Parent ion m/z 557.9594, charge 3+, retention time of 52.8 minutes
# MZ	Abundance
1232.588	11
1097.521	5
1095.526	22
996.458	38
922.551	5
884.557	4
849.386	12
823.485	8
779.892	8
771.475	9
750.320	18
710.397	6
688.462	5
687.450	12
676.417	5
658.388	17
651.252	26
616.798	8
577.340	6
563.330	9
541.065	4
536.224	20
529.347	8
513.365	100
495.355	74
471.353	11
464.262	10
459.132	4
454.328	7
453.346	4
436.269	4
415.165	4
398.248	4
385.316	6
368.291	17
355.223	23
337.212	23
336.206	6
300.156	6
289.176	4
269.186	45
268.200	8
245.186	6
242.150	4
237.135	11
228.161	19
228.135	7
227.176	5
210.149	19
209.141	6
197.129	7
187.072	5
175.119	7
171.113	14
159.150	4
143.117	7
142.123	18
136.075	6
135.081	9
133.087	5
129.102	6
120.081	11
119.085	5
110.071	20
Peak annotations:
* 175.119 = y1
* 536.224 = y4
* 651.252 = y5
* 750.320 = y6
* 849.386 = y7
* 996.458 = y8
* 1095.526 = y9
* 1232.588 = y10
* 616.798 = y10++
* 779.892 = y14++
* 171.113 = b2
* 242.150 = b3
* 577.340 = b6
* 289.176 = b6++
* 676.417 = b7
* 823.485 = b8
* 922.551 = b9
* 143.117 = a2
* 228.135 = GAV internal
* 336.206 = VVH internal
* 110.071 = Imm-H
* 120.081 = Imm-F
Interpretation: LGAVVHVFVVDC[Carbamidomethyl]SNR, 0.99
Modifications: carbamidomethylation on C12
Theoretical neutral mass: 1670.8563 Da
Error: +0.1 ppm
Matched intensity: 32%
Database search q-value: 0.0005
Protein match: 17-beta-hydroxysteroid dehydrogenase 13 (Hsd17b13, Q8VCR2)
Protein positions: 83-97
Organism: Mus musculus
Precursor neutral mass: 1670.856 Da
Order taken from the database: C12-N14

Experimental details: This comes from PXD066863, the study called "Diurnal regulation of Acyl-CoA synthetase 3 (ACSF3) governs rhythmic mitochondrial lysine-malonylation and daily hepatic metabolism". The sample was sourced from Mus musculus. Conditions of this sample: material: liver; genotype: Acsf3 knockdown (sh-Acsf3); time: 21 hour; extract: anti-malonyl-lysine antibody enrichment; spike-in: heavy SILAC liver reference mix. Digestion of the proteins employed trypsin. Spectra were recorded on Orbitrap Exploris 480 using HCD fragmentation.